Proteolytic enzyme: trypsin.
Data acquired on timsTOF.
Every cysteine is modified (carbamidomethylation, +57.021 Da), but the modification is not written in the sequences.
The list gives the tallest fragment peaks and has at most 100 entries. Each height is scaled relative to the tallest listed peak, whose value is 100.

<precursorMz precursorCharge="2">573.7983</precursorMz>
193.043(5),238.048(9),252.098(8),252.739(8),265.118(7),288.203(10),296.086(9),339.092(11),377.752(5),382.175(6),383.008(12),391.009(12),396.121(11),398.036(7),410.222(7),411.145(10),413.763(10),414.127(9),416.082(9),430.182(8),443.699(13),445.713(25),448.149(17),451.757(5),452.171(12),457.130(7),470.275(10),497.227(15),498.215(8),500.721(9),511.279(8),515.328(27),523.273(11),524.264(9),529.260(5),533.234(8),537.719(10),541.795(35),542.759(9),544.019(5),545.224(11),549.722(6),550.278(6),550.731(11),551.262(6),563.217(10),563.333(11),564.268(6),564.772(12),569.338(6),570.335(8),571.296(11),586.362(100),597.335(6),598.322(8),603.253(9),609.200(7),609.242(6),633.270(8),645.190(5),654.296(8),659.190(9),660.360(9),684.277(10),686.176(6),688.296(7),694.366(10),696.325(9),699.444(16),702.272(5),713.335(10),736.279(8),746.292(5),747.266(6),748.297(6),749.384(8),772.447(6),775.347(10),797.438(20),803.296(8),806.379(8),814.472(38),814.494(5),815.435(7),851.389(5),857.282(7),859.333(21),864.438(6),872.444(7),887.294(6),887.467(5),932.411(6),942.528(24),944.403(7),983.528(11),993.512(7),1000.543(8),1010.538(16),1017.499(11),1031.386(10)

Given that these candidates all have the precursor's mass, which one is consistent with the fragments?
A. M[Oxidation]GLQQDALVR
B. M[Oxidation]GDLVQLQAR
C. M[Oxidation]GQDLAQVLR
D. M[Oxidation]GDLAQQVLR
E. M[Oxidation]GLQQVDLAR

Answer: C

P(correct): 0.99
Matched peaks:
288.20  y2
448.15  b4
515.33  y4
541.80  prec-CH4SO(2+)
569.34  y5-NH3
586.36  y5
696.33  b7-CH4SO
699.44  y6
797.44  y7-NH3
814.47  y7
942.53  y8